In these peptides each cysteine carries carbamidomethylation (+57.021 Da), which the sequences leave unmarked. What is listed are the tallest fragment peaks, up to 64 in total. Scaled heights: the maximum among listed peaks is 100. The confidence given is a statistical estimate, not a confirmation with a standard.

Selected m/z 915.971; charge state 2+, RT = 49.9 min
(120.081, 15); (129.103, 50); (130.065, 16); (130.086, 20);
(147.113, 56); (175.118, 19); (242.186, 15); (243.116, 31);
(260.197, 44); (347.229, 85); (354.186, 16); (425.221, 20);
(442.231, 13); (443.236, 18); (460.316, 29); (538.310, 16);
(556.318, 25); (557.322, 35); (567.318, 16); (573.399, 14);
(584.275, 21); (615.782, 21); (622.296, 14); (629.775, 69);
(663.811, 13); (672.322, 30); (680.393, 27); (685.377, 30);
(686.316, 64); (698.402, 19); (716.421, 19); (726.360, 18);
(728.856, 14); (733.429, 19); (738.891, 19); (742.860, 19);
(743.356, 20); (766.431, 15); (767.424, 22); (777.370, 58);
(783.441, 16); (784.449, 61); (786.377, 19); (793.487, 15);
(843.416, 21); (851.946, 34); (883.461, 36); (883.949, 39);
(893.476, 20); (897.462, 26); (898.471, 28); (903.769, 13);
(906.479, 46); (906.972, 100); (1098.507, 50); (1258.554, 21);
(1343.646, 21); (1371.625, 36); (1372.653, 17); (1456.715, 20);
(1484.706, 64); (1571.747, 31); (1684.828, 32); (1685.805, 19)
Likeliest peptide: AGPESQRWWCLLSLK
Conf.: firm
Chemical formula: C83H127N23O22S | Share of listed intensity explained: 54% | Precursor neutral mass: 1829.927 Da
Fragment ions: y1 at 147.113; y2 at 260.197; y3 at 347.229; y4 at 460.316; y5 at 573.399; y6 at 733.429; y11^2 at 738.891; y13^2 at 851.946; b7 at 726.360; b9 at 1098.507; b10 at 1258.554; b10^2 at 629.775; b11 at 1371.625; b11^2 at 686.316; b12 at 1484.706; b12^2 at 742.860; b13 at 1571.747; b13^2 at 786.377; b14 at 1684.828; y1-18 at 129.103; y1-17 at 130.086; y2-18 at 242.186; b13-18^2 at 777.370; a12 at 1456.715; parent-18^2 at 906.972; b12^2 iso1 at 743.356

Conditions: Sample details: run type: standard. Method used for fragmentation: HCD. The sample consists of synthetic peptides.